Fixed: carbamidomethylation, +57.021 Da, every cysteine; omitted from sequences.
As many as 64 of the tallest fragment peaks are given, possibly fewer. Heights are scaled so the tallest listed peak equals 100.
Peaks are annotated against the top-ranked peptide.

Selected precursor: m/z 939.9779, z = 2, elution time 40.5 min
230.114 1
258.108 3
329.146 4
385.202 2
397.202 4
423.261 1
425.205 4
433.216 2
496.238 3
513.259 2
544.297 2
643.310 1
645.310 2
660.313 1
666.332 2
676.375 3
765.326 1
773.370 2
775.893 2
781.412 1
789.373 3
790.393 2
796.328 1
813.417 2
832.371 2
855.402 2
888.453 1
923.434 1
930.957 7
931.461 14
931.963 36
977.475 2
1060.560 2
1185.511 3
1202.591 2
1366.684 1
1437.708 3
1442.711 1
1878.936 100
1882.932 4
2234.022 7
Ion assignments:
| m/z | ion |
|---|---|
| 676.375 | y(5) |
| 977.475 | y(8) +GED |
| 1366.684 | y(11) +FEL |
| 1437.708 | y(12) +A |
| 775.893 | y(13)++ +L |
| 258.108 | b(2) +QE |
| 329.146 | b(3) +A |
| 513.259 | b(5) +LA |
| 789.373 | b(7) +FE |
| 1202.591 | y(10)-NH3 |
| 425.205 | b(4)-NH3 |
| 496.238 | b(5)-NH3 |
| 643.310 | b(6)-NH3 |
| 230.114 | a(2) |
| 930.957 | p-H2O++ |
| 931.461 | p-NH3++ |
Peptide call: QEALAFELGEDWSQKK - strong, 90%
Molecular formula: C84H127N21O28; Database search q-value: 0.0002; From protein: Uncharacterized protein (SAMN05444388_110131, A0A1M5STL3); Position in protein: 6-21

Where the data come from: The sample was obtained from Flavobacterium johnsoniae. Enzyme used for proteolysis: trypsin. The spectra were recorded on timsTOF Pro.